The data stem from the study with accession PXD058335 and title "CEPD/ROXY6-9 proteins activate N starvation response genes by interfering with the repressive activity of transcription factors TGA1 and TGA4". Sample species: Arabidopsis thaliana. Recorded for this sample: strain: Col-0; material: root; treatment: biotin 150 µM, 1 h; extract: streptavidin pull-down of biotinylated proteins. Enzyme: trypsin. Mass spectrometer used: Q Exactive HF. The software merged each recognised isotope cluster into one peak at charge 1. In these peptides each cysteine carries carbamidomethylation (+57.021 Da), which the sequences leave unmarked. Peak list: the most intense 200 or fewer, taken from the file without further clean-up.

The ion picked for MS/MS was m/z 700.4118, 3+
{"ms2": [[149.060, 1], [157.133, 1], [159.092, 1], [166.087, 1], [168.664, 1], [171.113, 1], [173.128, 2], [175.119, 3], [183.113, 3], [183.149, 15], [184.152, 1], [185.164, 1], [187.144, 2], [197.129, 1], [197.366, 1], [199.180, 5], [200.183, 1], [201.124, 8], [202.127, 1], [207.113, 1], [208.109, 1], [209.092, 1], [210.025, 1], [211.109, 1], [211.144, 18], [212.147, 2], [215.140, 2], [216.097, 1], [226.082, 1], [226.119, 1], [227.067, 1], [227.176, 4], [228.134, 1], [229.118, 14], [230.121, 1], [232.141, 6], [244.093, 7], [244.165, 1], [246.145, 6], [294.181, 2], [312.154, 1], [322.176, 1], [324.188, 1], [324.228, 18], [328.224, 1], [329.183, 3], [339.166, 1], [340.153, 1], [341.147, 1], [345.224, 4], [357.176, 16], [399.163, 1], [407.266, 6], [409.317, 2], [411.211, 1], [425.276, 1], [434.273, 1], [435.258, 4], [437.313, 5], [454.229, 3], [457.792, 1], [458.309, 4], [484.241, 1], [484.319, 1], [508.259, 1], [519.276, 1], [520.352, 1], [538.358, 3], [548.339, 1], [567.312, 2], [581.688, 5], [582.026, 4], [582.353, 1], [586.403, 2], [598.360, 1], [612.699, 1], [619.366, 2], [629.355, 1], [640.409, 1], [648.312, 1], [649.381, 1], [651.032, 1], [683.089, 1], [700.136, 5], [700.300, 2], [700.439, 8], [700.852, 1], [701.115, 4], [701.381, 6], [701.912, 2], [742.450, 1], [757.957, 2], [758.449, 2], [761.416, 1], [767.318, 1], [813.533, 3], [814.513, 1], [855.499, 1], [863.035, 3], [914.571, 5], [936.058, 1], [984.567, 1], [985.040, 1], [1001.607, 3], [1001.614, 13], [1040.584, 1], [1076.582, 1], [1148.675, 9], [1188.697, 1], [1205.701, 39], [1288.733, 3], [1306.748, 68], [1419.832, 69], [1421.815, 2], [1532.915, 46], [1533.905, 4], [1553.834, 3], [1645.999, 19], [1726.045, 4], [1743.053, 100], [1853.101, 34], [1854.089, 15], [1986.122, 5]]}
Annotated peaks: LG internal (171.113); y1 (175.119); PI-CO internal (183.149); PI-CO internal isotope (184.152); LT-CO internal (187.144); LT-H2O internal (197.129); II-CO internal (199.180); II-CO internal isotope (200.183); a2 (201.124); a2 isotope (202.127); b2-H2O (211.109); PI internal (211.144); PI internal isotope (212.147); LT internal (215.140); DQ-CO internal (216.097); QP internal (226.119); II internal (227.176); LN internal (228.134); b2 (229.118); b2 isotope (230.121); y2 (232.141); DQ internal (244.093); PII internal (324.228); ILT internal (328.224); a3 (329.183); b3-H2O (339.166); b3-NH3 (340.153); DQP internal (341.147); y3 (345.224); b3 (357.176); y7++ (407.266); PIIL internal (437.313); b4 (454.229); y8++ (457.792); y4 (458.309); PIILT internal (538.358); b5 (567.312); y16+++ (581.688); y16+++ isotope (582.026); y5 (586.403); y14-H2O++ (757.957); y14-NH3++ (758.449); y7 (813.533); y8 (914.571); y17++ (936.058); y9 (1001.607); y10 (1148.675); y11 (1205.701); y12-H2O (1288.733); y12 (1306.748); y13 (1419.832); y14 (1532.915); y15 (1645.999); y16 (1743.053); y17-H2O (1853.101); y17-H2O isotope (1854.089); y18 (1986.122)
Best candidate: LDQPIILTGFSTLNKLLGR
Assignment confidence: near certain, 99%
Next best: none found
Modified residues: none
Elemental formula: C96H163N25O27
Monoisotopic mass: 2098.2150 Da
Precursor error: -0.7 ppm
Explained intensity: 84%
Bond coverage: 17 of 18
Stretches of unproven order: L13-N14